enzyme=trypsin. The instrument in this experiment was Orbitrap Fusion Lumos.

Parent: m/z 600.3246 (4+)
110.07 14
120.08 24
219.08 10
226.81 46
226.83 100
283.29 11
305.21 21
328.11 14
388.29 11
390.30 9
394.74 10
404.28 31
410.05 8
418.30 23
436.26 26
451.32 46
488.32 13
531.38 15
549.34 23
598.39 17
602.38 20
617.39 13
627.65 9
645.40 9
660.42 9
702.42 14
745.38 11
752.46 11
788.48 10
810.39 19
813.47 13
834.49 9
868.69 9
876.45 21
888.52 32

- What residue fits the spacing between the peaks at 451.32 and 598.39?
  The gap amounts to 147.07; the matching residue is phenylalanine (F) at residue mass 147.07.

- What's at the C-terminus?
  K = lysine.

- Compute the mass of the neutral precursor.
  2397.269 Da, the result of (m/z minus 1.00728) times 4.

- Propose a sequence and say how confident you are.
  [TMTpro]-ILEQC[Carbamidomethyl]LNNMPEGPFK[TMTpro]
Chance of being right: 0.99

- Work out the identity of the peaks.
  F immonium: 120.08
tag ion: 305.21
a1: 390.30
b1: 418.30
y1: 451.32
b2: 531.38
y2: 598.39
b3: 660.42
y4: 752.46
b4: 788.48

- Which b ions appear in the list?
  b1, b2, b3 and b4.

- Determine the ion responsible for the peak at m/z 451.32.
  Ion: y1. m/z: 451.32. Corresponds to the last residue (K), charge 1+.

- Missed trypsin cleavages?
  It has none.